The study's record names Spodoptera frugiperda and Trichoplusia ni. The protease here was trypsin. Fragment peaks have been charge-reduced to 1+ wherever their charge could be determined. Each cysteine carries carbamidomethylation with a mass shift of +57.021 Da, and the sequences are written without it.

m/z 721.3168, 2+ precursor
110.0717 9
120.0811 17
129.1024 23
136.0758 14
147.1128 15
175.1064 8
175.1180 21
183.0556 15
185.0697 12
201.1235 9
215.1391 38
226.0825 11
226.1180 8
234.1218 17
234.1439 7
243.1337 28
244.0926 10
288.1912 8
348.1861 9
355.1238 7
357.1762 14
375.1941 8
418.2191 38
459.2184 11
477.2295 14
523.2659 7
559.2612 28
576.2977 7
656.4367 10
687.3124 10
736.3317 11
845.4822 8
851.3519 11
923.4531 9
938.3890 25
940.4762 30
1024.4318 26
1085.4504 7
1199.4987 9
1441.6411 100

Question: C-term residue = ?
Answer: K, lysine.

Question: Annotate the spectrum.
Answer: 147.1128 = y(1) +K; 234.1439 = y(2) +S; 348.1861 = y(3) +N; 477.2295 = y(4) +E; 576.2977 = y(5) +V; 736.3317 = y(6) +C; 851.3519 = y(7) +D; 938.3890 = y(8) +S; 1085.4504 = y(9) +F; 1199.4987 = y(10) +N; 243.1337 = b(2) +LE; 357.1762 = b(3) +N; 129.1024 = y(1)-18; 459.2184 = y(4)-18; 215.1391 = a(2); 120.0811 = imm F

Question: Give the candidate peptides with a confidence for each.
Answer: LENFSDCVENSK (confidence 99%)